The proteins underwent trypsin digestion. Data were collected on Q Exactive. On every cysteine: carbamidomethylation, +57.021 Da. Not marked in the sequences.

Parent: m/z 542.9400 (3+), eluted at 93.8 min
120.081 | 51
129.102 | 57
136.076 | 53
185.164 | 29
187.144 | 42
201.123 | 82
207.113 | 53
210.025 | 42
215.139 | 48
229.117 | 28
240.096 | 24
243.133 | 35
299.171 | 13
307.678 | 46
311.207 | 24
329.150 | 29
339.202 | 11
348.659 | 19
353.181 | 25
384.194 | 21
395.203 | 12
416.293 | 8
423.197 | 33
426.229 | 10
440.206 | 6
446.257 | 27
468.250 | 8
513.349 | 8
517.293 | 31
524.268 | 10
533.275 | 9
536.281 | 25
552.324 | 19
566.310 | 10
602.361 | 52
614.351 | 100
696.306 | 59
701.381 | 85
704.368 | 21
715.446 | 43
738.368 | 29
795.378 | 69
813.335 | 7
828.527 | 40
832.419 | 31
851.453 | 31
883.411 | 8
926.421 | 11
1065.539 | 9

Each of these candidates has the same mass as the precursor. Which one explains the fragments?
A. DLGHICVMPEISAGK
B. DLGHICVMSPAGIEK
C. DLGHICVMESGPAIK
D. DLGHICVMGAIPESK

B fits best.

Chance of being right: 99%
Peak annotations:
614.351	y6
701.381	y7
201.123	a2
795.378	b7
696.306	b6
129.102	y1-H2O
215.139	int(IE-CO)
307.678	y6^2+
243.133	int(IE)
423.197	b4
517.293	y5
832.419	y8
229.117	b2
446.257	y4
536.281	b5
348.659	b6^2+
395.203	a4
926.421	b8
339.202	int(PAGI)